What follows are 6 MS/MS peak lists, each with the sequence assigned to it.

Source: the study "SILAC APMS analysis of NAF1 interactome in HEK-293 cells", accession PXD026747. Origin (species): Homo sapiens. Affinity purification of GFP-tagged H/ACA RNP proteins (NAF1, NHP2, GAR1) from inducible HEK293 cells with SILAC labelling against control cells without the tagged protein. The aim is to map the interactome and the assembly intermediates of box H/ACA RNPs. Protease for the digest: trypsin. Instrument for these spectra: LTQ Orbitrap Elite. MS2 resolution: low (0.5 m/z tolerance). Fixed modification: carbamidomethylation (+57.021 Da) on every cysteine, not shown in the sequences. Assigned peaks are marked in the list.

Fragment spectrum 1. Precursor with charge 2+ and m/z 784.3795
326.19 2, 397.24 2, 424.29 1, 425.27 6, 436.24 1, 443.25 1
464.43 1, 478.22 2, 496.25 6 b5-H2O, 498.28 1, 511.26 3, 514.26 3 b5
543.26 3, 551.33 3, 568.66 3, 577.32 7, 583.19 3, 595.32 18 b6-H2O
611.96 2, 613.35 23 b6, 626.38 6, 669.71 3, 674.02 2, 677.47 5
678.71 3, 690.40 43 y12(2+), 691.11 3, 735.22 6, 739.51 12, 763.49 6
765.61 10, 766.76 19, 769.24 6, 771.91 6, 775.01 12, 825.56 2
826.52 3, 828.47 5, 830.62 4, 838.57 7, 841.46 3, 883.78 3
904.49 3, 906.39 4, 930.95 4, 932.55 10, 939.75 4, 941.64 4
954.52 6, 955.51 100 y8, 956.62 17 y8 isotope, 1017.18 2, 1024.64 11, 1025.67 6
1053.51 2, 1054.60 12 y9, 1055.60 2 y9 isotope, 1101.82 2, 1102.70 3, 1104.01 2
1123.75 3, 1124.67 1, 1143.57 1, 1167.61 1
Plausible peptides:
- TSPDLVPMGDWTSR[+6.0201]	fairly high
Modified residues: a heavy SILAC label on R14 | Chemical formula: C61[13C]6H104N18O23S | Precursor mass error: +0.0 ppm | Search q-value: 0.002

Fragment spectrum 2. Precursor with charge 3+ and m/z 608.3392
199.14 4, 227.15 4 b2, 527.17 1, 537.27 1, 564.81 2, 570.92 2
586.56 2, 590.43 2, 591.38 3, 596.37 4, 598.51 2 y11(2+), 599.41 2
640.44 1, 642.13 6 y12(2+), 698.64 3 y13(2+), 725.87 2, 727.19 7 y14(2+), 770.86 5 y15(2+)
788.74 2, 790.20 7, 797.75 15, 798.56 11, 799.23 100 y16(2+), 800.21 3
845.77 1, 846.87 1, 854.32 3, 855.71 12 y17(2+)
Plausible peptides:
- ILGSGISSSSVLHGMVFK[+4.0251]	fairly high
Modified residues: a SILAC label on K18 | Chemical formula: C81H131[2H]4N21O24S | Precursor mass error: -0.2 ppm | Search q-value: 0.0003

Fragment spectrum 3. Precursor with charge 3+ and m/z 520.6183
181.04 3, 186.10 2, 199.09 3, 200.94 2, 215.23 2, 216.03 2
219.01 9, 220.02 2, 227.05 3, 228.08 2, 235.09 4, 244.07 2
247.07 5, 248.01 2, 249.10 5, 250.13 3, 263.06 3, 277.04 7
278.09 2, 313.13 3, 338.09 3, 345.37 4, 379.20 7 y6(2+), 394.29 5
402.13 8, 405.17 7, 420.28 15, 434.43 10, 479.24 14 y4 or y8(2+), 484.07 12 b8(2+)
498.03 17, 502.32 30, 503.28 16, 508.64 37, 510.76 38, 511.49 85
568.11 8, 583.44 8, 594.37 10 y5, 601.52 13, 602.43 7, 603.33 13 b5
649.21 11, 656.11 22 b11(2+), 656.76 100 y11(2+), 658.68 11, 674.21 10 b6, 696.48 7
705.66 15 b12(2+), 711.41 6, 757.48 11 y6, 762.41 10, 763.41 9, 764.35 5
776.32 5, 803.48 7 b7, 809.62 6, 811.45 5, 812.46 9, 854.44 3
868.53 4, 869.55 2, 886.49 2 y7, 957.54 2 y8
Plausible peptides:
- DK[+4.0251]EIIAEYDTQVK[+4.0251]	high
Modified residues: a SILAC label on K2 and a SILAC label on K13 | Chemical formula: C68H102[2H]8N16O25 | Precursor mass error: +0.0 ppm | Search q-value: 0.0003

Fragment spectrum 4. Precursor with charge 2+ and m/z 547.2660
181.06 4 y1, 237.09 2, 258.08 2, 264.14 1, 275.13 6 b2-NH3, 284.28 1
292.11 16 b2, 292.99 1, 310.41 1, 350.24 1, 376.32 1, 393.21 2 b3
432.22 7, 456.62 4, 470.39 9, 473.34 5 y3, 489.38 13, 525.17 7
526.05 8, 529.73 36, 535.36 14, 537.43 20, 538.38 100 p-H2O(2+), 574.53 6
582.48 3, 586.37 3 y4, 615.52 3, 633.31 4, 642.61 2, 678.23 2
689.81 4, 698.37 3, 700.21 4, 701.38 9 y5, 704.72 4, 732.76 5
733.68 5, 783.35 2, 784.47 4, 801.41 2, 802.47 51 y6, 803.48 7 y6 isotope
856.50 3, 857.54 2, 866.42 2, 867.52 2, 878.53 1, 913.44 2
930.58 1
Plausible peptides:
- YQTDLYER[+6.0201]	high
Modified residues: a heavy SILAC label on R8 | Chemical formula: C42[13C]6H70N12O17 | Precursor mass error: -0.8 ppm | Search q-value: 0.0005

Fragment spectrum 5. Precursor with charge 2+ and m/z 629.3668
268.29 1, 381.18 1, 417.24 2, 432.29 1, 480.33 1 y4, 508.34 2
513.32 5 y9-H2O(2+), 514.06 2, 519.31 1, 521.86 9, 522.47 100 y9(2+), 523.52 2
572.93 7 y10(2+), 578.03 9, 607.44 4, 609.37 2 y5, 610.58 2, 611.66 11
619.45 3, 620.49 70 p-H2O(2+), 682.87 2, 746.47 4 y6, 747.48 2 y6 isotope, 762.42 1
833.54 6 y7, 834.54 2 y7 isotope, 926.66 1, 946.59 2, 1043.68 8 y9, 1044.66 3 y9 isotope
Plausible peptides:
- LTPLSHEVISR[+6.0201]	high
Modified residues: a heavy SILAC label on R11 | Chemical formula: C49[13C]6H94N16O17 | Precursor mass error: +0.5 ppm | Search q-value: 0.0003

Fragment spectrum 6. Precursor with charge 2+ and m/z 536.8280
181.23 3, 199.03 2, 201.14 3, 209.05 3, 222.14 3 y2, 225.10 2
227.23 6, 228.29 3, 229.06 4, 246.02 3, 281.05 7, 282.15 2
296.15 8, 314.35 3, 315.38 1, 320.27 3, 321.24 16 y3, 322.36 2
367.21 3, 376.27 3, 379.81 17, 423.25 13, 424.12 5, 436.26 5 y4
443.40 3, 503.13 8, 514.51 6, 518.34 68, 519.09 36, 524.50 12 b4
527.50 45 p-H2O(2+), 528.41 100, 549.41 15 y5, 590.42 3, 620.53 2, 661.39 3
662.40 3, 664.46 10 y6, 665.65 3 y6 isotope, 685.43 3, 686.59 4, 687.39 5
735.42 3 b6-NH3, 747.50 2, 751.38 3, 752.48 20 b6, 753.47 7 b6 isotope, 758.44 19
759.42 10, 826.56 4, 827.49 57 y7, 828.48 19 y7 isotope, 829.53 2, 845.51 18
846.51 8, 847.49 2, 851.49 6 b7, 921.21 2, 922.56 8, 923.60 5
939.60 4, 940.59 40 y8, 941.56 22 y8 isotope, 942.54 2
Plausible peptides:
- K[+4.0251]LYDIDVAK[+4.0251]	high
Modified residues: a SILAC label on K1 and a SILAC label on K9 | Chemical formula: C49H73[2H]8N11O15 | Precursor mass error: -0.1 ppm | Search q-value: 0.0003